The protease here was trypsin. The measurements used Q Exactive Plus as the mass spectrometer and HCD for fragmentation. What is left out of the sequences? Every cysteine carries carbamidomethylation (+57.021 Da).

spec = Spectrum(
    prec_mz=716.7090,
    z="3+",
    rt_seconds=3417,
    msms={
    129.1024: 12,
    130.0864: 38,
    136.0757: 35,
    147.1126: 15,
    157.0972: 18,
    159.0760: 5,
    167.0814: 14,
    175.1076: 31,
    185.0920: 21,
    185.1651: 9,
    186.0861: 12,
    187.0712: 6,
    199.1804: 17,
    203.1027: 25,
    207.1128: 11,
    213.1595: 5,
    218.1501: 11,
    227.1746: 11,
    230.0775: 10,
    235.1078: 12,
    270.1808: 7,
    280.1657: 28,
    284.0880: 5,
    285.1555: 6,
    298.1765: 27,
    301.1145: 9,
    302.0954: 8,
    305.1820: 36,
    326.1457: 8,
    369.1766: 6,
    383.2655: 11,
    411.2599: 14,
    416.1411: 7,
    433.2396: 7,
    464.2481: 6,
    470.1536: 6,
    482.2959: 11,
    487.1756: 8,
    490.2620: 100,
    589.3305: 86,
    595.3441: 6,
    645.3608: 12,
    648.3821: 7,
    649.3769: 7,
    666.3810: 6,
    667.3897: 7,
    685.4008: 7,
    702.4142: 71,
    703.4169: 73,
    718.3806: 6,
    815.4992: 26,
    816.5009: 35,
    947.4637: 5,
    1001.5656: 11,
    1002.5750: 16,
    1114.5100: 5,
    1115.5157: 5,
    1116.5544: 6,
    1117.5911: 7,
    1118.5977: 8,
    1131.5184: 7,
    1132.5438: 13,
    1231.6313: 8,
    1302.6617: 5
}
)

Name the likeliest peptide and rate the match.
TTPSIIAYANDGEILVGQSAK
Probability: 0.99
Other possibilities: n/a

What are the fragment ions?
129.1024 y1-H2O; 130.0864 y1-NH3; 136.0757 imm. Y; 147.1126 y1; 157.0972 int(VG); 159.0760 int(SA); 175.1076 a2; 185.0920 b2-H2O; 185.1651 int(LV-CO); 186.0861 int(AN); 187.0712 int(GE); 199.1804 int(II-CO); 203.1027 b2; 207.1128 int(AY-CO); 213.1595 int(LV); 218.1501 y2; 227.1746 int(II); 230.0775 int(ND); 235.1078 int(AY); 270.1808 int(LVG); 280.1657 int(PSI-H2O); 285.1555 int(VGQ); 298.1765 int(PSI); 301.1145 int(AND); 305.1820 y3; 369.1766 b4-H2O; 383.2655 int(ILVG); 411.2599 int(PSII); 416.1411 int(NDGE); 433.2396 y4; 482.2959 int(PSIIA); 490.2620 y5; 589.3305 y6; 595.3441 b6-H2O; 645.3608 int(PSIIAY); 666.3810 b7-H2O; 702.4142 y7; 815.4992 y8; 1001.5656 y10

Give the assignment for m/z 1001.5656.
Assignment for m/z 1001.5656: y10, i.e. the last 10 residues (GEILVGQSAK), charge 1+.

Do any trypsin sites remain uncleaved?
No, none.

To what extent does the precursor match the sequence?
Calc. m/z 716.7109, error -2.7 ppm.

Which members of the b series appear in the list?
b2.